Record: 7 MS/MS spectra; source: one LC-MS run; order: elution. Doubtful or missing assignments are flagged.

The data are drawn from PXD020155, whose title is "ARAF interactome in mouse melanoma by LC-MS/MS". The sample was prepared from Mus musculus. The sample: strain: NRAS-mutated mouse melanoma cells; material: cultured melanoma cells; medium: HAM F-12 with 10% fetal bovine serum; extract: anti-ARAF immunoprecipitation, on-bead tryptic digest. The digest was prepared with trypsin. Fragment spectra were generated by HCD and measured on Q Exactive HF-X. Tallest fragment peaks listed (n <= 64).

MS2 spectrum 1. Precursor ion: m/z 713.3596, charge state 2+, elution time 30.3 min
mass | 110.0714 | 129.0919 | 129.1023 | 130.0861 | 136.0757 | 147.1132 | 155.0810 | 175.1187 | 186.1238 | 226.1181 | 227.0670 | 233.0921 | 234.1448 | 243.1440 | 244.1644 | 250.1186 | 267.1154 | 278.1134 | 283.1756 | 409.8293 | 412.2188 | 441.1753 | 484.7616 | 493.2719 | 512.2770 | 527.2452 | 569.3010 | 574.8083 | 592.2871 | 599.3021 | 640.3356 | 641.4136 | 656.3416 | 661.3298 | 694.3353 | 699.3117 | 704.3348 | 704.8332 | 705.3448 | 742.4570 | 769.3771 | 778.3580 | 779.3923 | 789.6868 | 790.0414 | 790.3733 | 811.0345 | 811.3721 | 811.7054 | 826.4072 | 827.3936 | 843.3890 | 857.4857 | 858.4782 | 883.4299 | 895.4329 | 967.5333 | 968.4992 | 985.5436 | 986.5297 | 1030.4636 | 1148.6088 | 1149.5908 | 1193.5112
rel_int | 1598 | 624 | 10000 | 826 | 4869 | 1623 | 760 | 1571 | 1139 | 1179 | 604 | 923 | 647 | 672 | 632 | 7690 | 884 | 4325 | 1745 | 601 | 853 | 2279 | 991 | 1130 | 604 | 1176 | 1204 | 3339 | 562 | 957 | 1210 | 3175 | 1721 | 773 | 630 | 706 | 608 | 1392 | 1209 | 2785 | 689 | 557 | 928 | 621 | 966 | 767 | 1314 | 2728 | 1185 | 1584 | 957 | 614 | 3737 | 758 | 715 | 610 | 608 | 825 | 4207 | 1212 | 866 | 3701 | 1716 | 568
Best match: NYYQDTPKQIR (firm)
Formula: C63H96N18O20; Mass error: -0.1 ppm; Backbone bonds with an ion: 7 of 10; Protein: Nucleolar protein 16 (Nop16, Q9CPT5); Organism: Mus musculus; Measured neutral mass: 1424.705 Da
Marked peaks:
- 250.1186: a2
- 136.0757: immonium Y
- 278.1134: b2
- 985.5436: y8
- 857.4857: y7
- 1148.6088: y9
- 574.8083: y9²⁺
- 641.4136: y5
- 742.4570: y6
- 441.1753: b3
- 656.3416: y10²⁺
- 175.1187: y1
- 493.2719: y8²⁺
- 484.7616: y8-NH3²⁺
- 967.5333: y8-H2O

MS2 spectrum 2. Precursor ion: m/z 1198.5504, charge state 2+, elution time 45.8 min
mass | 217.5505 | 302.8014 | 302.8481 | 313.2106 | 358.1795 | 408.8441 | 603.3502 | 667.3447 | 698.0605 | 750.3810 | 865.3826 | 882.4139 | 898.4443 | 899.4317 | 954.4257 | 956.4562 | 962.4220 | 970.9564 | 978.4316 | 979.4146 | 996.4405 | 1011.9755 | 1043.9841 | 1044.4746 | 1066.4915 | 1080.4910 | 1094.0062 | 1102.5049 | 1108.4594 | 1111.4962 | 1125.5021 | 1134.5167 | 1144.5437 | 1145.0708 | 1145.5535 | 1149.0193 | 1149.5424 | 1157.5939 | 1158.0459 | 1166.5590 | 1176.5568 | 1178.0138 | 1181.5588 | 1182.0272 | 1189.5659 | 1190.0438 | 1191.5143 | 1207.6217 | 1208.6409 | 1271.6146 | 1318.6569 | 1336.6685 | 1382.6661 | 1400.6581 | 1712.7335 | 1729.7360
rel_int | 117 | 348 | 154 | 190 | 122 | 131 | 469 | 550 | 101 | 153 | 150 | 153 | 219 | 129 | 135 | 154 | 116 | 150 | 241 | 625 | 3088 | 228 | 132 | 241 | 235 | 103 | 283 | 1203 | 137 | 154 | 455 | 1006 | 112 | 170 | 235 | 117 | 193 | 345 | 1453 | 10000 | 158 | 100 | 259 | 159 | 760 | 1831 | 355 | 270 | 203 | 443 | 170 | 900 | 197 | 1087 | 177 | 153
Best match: RRGHNEMDEPMFTQPLM[+15.9949]YK (good)
Formula: C102H158N30O31S3; Mass error: -0.4 ppm; Backbone bonds with an ion: 6 of 18; Protein: 2-oxoglutarate dehydrogenase-like, mitochondrial (Ogdhl, E9Q7L0); Organism: Mus musculus; Measured neutral mass: 2395.086 Da
Marked peaks:
- 1166.5590: precursor-CH4SO²⁺
- 996.4405: b8
- 1190.0438: precursor-NH3²⁺
- 1400.6581: y11
- 1336.6685: y11-CH4SO
- 1189.5659: precursor-H2O²⁺
- 979.4146: b8-NH3
- 667.3447: y5
- 603.3502: y5-CH4SO
- 1125.5021: b9
- 1271.6146: y10
- 1207.6217: y10-CH4SO
- 978.4316: b8-H2O
- 1382.6661: y11-H2O
- 313.2106: b2
- 1712.7335: b14-NH3
- 1111.4962: y18-H2O²⁺
- 750.3810: b6
- 1729.7360: b14
- 865.3826: b14²⁺
- 1108.4594: b9-NH3
- 1043.9841: b17²⁺
- 358.1795: internal-PLM[+15.9949]

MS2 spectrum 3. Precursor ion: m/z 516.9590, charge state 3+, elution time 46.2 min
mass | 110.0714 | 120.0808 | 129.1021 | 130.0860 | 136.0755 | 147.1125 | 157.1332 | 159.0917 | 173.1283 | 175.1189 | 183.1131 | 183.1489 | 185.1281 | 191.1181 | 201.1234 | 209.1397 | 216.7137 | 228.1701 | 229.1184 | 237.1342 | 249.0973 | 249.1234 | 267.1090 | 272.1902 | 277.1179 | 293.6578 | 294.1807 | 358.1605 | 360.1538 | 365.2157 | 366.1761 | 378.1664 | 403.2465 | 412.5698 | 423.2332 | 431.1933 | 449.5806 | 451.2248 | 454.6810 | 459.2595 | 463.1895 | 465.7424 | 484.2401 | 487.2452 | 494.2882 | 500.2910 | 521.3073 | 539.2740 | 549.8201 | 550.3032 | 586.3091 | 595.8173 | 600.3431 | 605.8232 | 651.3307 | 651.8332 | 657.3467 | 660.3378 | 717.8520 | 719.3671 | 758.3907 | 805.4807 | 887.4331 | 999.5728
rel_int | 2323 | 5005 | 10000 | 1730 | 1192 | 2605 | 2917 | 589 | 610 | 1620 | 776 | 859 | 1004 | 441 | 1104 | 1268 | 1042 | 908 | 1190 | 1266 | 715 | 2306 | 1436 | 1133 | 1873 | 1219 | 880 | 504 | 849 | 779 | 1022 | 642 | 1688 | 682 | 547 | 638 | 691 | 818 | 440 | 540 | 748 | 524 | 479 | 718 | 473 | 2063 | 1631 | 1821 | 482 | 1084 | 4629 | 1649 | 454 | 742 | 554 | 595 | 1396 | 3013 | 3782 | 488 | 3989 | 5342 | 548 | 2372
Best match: ALEHVPNSVRLWK (good)
Formula: C71H113N21O18; Mass error: -1.3 ppm; Backbone bonds with an ion: 5 of 12; Protein: Pre-mRNA-processing factor 6 (Prpf6, Q91YR7); Organism: Mus musculus; Measured neutral mass: 1547.855 Da
Marked peaks:
- 129.1021: y1-H2O
- 157.1332: a2
- 147.1125: y1
- 999.5728: y8
- 110.0714: immonium H
- 500.2910: y8²⁺
- 130.0860: y1-NH3
- 550.3032: b5
- 185.1281: b2
- 451.2248: b4
- 412.5698: y10³⁺
- 159.0917: immonium W
- 423.2332: a4
- 465.7424: b9-NH3²⁺
- 549.8201: y9²⁺
Another precursor seems to contribute: FETAPGAWR, 2+, precursor 517.76. Ions: y1 175.1189, b2 277.1179, b3 378.1664, y5 586.3091, y6 657.3467, y7 758.3907, y8 887.4331

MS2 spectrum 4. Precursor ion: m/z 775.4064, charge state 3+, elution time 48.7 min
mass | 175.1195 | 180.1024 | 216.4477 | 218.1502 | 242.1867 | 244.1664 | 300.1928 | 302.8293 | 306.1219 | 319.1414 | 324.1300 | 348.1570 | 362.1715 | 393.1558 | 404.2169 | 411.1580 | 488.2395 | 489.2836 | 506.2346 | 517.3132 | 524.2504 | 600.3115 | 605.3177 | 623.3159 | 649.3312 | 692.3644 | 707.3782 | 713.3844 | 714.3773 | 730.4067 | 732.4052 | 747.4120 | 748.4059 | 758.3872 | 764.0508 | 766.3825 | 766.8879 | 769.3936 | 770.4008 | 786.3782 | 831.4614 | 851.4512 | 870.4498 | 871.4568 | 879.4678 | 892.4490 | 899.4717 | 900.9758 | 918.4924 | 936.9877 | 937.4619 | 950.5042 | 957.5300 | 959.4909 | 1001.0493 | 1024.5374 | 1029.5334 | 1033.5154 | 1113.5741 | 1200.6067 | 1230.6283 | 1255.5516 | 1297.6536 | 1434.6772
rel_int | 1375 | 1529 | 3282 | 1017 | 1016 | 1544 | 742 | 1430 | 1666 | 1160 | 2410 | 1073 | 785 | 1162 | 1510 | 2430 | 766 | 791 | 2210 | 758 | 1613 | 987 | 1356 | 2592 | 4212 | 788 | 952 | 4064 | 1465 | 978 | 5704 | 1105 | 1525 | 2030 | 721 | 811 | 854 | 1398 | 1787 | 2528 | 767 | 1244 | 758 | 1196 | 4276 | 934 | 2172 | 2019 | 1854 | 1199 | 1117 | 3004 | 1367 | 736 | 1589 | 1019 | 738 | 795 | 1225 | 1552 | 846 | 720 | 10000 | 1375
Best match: GEHSIVYLKPSYAFGSVGKER (firm)
Formula: C106H162N28O31; Mass error: +0.6 ppm; Backbone bonds with an ion: 14 of 20; Protein: Peptidyl-prolyl cis-trans isomerase FKBP4 (Fkbp4, P30416); Organism: Mus musculus; Measured neutral mass: 2323.197 Da
Marked peaks:
- 1297.6536: y12
- 732.4052: y7
- 879.4678: y8
- 649.3312: y12²⁺
- 713.3844: y13²⁺
- 950.5042: y9
- 623.3159: b6
- 786.3782: b7
- 411.1580: b4
- 324.1300: b3
- 506.2346: b5-H2O
- 899.4717: b8
- 758.3872: a7
- 900.9758: y16²⁺
- 306.1219: b3-H2O
- 524.2504: b5
- 1001.0493: y18²⁺
- 1200.6067: y11
- 714.3773: y7-H2O
- 769.3936: precursor-H2O³⁺
- 175.1195: y1
- 957.5300: y17²⁺
- 851.4512: y15²⁺
- 1113.5741: y10
- 393.1558: b4-H2O
- 348.1570: internal-PSY
- 242.1867: internal-LK
- 489.2836: y4
- 300.1928: internal-SIV

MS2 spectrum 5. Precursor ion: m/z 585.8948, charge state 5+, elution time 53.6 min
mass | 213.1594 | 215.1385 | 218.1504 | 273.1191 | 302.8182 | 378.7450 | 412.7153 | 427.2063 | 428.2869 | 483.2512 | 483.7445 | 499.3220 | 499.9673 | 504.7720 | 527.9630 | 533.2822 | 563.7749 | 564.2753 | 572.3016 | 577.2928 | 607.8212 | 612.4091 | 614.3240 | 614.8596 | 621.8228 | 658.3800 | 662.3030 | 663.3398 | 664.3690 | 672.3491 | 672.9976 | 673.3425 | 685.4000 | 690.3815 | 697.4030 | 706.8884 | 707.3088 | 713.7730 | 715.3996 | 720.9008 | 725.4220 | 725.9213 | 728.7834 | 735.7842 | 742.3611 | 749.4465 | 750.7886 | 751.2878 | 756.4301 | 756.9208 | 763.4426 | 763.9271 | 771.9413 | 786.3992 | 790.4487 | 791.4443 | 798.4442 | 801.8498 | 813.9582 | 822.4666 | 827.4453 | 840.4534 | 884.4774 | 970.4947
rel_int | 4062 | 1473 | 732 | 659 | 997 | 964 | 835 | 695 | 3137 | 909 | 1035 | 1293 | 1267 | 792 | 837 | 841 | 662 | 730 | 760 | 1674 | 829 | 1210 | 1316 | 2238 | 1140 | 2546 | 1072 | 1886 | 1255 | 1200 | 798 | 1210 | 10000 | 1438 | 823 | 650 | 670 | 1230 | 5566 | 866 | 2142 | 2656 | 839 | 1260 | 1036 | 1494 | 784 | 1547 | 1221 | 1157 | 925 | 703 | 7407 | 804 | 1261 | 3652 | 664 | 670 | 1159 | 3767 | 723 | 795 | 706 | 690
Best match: RSRGFGFVTYATVEEVDAAM[+15.9949]NARPHK (tentative)
Measured neutral mass: 2924.438 Da
Marked peaks:
- 663.3398: b12-H2O²⁺
- 577.2928: b10-H2O²⁺
- 672.3491: b12²⁺
- 621.8228: b11²⁺
- 742.3611: y13²⁺
- 786.3992: b14²⁺
- 504.7720: b9²⁺
- 564.2753: y10²⁺ M+1
- 563.7749: y10²⁺

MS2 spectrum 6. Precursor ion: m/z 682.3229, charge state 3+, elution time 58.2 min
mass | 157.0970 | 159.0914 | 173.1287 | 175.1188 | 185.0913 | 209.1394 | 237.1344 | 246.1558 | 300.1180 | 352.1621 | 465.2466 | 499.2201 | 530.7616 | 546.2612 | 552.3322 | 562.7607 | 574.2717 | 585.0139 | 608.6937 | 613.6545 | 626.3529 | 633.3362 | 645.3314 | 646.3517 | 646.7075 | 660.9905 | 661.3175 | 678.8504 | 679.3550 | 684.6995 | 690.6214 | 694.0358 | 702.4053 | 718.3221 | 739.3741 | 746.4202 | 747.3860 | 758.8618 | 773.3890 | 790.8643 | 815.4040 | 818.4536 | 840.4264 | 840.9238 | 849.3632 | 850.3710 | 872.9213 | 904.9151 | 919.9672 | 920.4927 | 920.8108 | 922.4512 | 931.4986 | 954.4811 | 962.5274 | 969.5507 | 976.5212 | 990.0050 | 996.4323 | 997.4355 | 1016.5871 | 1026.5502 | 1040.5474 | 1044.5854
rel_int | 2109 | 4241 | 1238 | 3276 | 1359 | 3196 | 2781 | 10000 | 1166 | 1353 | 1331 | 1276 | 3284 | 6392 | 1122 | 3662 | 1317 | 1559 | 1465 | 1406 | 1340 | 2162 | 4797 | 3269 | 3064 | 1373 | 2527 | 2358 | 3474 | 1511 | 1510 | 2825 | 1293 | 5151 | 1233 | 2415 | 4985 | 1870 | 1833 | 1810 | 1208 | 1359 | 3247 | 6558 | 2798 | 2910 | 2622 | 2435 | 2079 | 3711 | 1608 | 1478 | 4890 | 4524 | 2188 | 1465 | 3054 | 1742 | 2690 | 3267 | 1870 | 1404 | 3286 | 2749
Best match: HVDIPMLDPYREEM[+15.9949]AGR (good)
Formula: C87H137N25O28S2; Mass error: -1.8 ppm; Backbone bonds with an ion: 5 of 16; Protein: A-kinase anchoring protein 17A (Akap17a, A0AAA9WW07); Organism: Mus musculus; Measured neutral mass: 2043.947 Da
Marked peaks:
- 562.7607: y9²⁺
- 530.7616: y9-CH4SO²⁺
- 175.1188: y1
- 209.1394: a2
- 237.1344: b2
- 872.9213: y15-CH4SO²⁺
- 904.9151: y15²⁺
- 758.8618: y13-CH4SO²⁺
- 790.8643: y13²⁺
- 660.9905: precursor-CH4SO³⁺
- 352.1621: b3
- 465.2466: b4
Another precursor seems to contribute: IREFSLAGGIWHGRAEGLQVGQDAR, 4+, precursor 681.61. Ions: y2 246.1558, y5 546.2612, b5 633.3362, y6 645.3314, b6 746.4202, y7 773.3890, b9 931.4986, b10 1044.5854

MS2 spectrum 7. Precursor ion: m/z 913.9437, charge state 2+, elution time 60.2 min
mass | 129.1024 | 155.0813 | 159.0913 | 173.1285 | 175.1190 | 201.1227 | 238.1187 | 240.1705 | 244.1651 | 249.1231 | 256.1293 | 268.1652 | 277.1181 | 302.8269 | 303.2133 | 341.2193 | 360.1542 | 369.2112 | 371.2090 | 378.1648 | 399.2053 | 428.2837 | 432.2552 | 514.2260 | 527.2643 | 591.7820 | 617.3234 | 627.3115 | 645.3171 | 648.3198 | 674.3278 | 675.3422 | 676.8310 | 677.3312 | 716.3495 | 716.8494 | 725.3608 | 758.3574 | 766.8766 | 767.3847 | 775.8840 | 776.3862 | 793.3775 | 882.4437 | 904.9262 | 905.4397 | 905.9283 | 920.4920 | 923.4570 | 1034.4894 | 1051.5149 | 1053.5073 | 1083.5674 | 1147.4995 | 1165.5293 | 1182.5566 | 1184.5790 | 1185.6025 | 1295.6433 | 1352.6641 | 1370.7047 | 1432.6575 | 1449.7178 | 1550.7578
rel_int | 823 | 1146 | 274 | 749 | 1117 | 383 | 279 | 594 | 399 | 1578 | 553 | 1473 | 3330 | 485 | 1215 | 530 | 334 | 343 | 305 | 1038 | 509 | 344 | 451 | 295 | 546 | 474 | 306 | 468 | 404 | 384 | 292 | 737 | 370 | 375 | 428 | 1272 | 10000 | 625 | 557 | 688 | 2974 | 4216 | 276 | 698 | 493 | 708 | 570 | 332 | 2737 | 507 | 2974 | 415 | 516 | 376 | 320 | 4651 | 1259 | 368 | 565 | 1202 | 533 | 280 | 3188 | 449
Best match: FETPGIMQFTNEEKR (firm)
Formula: C80H123N21O26S; Mass error: +3.3 ppm; Backbone bonds with an ion: 12 of 14; Protein: 2-oxoglutarate dehydrogenase complex component E1 (Ogdh, Q60597); Organism: Mus musculus; Measured neutral mass: 1825.873 Da
Marked peaks:
- 725.3608: y12²⁺
- 1182.5566: y9
- 776.3862: y6
- 277.1181: b2
- 1449.7178: y12
- 775.8840: y13²⁺
- 1051.5149: y8
- 923.4570: y7
- 249.1231: a2
- 268.1652: internal-PGI
- 716.8494: y12-NH3²⁺
- 303.2133: y2
- 1352.6641: y11
- 155.0813: internal-PG
- 175.1190: y1
- 378.1648: b3
- 675.3422: y5
- 767.3847: y13-H2O²⁺ M+1
- 758.3574: b7-H2O
- 1295.6433: y10
- 766.8766: y13-H2O²⁺
- 256.1293: internal-TPG
- 527.2643: internal-PGIMQ
- 399.2053: internal-PGIM
- 1034.4894: y8-NH3
- 904.9262: precursor-H2O²⁺
- 591.7820: y9²⁺
- 627.3115: b6-H2O
- 432.2552: y3
- 1550.7578: y13
- 716.3495: y12-H2O²⁺
- 645.3171: b6
- 648.3198: y10²⁺
- 677.3312: y11²⁺ M+1
- 676.8310: y11²⁺
- 369.2112: internal-TPGI
- 360.1542: b3-H2O
- 1165.5293: y9-NH3
- 514.2260: b5-H2O
- 674.3278: internal-PGIMQF
- 238.1187: internal-TPG-H2O